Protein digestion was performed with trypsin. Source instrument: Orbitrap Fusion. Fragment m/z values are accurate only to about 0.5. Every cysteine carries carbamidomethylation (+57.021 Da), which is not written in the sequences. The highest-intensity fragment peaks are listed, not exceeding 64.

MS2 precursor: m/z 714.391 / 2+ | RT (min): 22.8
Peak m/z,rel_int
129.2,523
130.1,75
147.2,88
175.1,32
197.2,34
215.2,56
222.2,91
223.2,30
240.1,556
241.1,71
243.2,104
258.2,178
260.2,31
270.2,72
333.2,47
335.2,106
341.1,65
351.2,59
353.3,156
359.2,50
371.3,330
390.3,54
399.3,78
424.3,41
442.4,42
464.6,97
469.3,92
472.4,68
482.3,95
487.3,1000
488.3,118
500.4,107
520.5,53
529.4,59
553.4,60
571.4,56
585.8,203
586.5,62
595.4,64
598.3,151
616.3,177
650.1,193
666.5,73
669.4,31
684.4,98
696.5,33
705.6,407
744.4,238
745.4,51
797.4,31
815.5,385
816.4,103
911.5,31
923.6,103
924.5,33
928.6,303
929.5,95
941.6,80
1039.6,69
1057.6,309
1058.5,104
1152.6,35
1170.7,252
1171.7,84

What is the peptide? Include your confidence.
#1 EKLELAKEPGGEK (confidence 99%)

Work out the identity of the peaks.
129.2 = y1-H2O, 147.2 = y1, 240.1 = b2-H2O, 258.2 = b2, 333.2 = y3, 353.3 = b3-H2O, 371.3 = b3, 390.3 = y4, 399.3 = y8-H2O++, 469.3 = y5-H2O, 472.4 = a4, 482.3 = b4-H2O, 487.3 = y5, 488.3 = y5 iso1, 500.4 = b4, 529.4 = y10++, 585.8 = y11++, 595.4 = b5-H2O, 598.3 = y6-H2O, 616.3 = y6, 650.1 = y12++, 666.5 = b6-H2O, 684.4 = b6, 705.6 = parent-H2O++, 744.4 = y7, 745.4 = y7 iso1, 797.4 = y8-H2O, 815.5 = y8, 816.4 = y8 iso1, 911.5 = y9-NH3, 923.6 = b8-H2O, 928.6 = y9, 929.5 = y9 iso1, 941.6 = b8, 1039.6 = y10-H2O, 1057.6 = y10, 1058.5 = y10 iso1, 1170.7 = y11, 1171.7 = y11 iso1

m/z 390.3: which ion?
m/z 390.3 is due to y4, that is, the last 4 residues (GGEK), charge 1+.

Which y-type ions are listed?
y1, y3, y4, y5, y6, y7, y8, y9, y10, y11 and y12.

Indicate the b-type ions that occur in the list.
b2, b3, b4, b6 and b8.